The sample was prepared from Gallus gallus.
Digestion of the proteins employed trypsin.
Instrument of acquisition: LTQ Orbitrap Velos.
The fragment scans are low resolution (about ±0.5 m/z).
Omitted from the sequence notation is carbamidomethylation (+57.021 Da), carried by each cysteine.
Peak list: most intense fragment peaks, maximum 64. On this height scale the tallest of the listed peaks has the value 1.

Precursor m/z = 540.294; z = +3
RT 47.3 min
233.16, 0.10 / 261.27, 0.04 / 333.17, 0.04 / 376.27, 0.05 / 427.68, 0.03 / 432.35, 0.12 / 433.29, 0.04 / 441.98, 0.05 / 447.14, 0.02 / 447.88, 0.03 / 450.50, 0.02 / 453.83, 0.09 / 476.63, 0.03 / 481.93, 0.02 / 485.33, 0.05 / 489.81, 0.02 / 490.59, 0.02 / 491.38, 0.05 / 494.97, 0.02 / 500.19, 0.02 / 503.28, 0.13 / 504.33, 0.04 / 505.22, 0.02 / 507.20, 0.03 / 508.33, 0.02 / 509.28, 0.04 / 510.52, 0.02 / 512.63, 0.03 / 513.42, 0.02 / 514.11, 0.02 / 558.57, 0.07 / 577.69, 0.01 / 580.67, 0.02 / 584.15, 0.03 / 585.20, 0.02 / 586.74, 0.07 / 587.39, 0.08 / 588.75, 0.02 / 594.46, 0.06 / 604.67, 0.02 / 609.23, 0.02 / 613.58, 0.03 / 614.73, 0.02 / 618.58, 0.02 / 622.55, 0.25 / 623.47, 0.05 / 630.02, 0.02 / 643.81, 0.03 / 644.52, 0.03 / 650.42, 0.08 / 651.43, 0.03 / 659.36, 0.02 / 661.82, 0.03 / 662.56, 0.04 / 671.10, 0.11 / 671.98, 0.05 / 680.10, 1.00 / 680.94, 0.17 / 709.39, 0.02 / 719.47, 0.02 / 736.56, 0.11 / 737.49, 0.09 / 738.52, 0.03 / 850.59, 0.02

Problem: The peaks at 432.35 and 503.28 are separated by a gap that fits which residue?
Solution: The gap amounts to 70.93; the matching residue is alanine (A) at residue mass 71.04.

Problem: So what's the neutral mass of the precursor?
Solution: 1617.860 Da, obtained as 3 × (m/z − 1.00728).

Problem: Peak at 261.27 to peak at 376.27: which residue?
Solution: The observed gap, 115.00, agrees with the residue mass of aspartate (D), 115.03.

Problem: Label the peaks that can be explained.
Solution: 333.17 (y3); 432.35 (y4); 503.28 (y5); 650.42 (y6); 850.59 (y8); 558.57 (y10^2+); 622.55 (y12^2+); 680.10 (y13^2+); 453.83 (y13^3+); 736.56 (y14^2+); 261.27 (b2); 376.27 (b3); 441.98 (b8^2+); 594.46 (b11^2+); 233.16 (a2); 671.10 (y13-18^2+ or b13-17^2+); 433.29 (y4 M+1); 651.43 (y6 M+1)

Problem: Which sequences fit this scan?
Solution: FLDAGHKLSFAVASR, 0.99

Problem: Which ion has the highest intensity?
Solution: Peak m/z 680.10 -> y13^2+: the last 13 residues (DAGHKLSFAVASR), charge 2+.

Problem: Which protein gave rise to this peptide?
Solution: Protein disulfide-isomerase A3 (PDIA3, Q8JG64), residues 288 to 302.